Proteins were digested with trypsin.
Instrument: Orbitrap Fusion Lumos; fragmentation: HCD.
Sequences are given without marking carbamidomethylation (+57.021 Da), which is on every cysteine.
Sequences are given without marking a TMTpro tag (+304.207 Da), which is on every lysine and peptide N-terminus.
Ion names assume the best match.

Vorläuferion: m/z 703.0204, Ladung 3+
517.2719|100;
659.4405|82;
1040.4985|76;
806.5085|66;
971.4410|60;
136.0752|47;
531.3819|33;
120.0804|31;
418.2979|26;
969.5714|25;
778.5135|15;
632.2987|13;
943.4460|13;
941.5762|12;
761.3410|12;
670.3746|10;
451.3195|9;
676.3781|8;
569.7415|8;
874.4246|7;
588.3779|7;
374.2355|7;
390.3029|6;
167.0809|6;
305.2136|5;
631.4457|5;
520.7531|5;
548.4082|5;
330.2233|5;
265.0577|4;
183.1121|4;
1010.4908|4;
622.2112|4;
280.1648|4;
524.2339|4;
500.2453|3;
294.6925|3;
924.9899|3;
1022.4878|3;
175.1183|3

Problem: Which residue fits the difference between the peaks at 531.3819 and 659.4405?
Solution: The difference is 128.0586, which corresponds to glutamine (Q), residue mass 128.0586.

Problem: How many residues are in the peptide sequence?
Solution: 15 amino acid residues.

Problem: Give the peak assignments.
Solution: 120.08 = immonium F, 136.08 = immonium Y, 175.12 = y1, 265.06 = int. PS(+79.97), 305.21 = cleaved tag, 390.30 = a1, 418.30 = b1, 500.25 = y5-NH3, 517.27 = y5, 520.75 = y10-H3PO4++, 531.38 = b2, 569.74 = y10++, 622.21 = int. PS(+79.97)LED, 631.45 = a3, 632.30 = y6, 659.44 = b3, 761.34 = y7, 778.51 = a4, 806.51 = b4, 874.42 = y8, 941.58 = a5, 943.45 = y9-H3PO4, 969.57 = b5, 1040.50 = y10-H3PO4

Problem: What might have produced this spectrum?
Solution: LLQFYPS(+79.97)LEDPASSR
Conf.: near certain, 99%

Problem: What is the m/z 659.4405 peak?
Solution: At m/z 659.4405: b3, corresponding to the first 3 residues (LLQ), charge 1+.

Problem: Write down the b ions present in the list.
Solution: b1, b2, b3, b4 and b5.